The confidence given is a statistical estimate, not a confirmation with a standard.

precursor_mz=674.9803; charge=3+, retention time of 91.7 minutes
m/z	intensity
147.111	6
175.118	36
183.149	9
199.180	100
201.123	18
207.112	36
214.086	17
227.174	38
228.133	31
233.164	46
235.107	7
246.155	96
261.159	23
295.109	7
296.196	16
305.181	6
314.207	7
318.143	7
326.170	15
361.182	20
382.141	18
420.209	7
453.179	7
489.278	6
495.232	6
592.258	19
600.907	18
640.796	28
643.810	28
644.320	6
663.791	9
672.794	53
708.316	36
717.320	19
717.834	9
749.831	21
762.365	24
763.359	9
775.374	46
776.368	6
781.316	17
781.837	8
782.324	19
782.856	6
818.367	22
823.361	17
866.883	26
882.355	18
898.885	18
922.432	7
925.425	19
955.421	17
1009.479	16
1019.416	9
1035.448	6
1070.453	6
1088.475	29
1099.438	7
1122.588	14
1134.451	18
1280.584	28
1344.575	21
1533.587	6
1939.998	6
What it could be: {"LLSFM[+15.9949]APIDHTAM[+15.9949]SDDAR": 0.99}
Elemental formula: C85H135N23O30S2
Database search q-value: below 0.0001
Measured neutral mass: 2021.919 Da
Ion assignments: 175.118 (y1) | 199.180 (a2) | 201.123 (int. LS) | 207.112 (int. SF-28) | 227.174 (b2) | 235.107 (int. SF) | 246.155 (y2) | 295.109 (int. FM[+15.9949]) | 296.196 (b3-18) | 314.207 (b3) | 326.170 (int. PID) | 361.182 (y3) | 382.141 (int. SFM[+15.9949]) | 453.179 (int. SFM[+15.9949]A) | 640.796 (y12-64^2+) | 663.791 (y12-18^2+) | 672.794 (y12^2+) | 708.316 (y13^2+) | 749.831 (y14-64^2+) | 781.316 (y7) | 781.837 (y14^2+) | 818.367 (y8-64) | 866.883 (y16-64^2+) | 882.355 (y8) | 898.885 (y16^2+) | 955.421 (y17^2+) | 1019.416 (y9) | 1070.453 (y10-64) | 1134.451 (y10) | 1280.584 (y12-64) | 1344.575 (y12)

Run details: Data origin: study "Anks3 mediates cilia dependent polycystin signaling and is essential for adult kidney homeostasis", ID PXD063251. Sample organism: Mus musculus. The study asks how Anks3 mediates cilia-dependent polycystin signaling in the kidney. Anks3 was immunoprecipitated from primary kidney cell cultures of an inducible Pkd1 conditional mouse line, with (Pkd1 knockout) or without (wild type) in vitro doxycycline induction, three mice each. The Anks3 interactors and phosphorylation changes were compared by label-free proteomics. The sample: strain: Pkd1 flox/flox; Pax8rtTA; TetOCre; material: primary kidney cell culture; extract: anti-Anks3 immunoprecipitate, 75 kDa gel band. Proteolysis was carried out with trypsin. The instrument was Q Exactive Plus.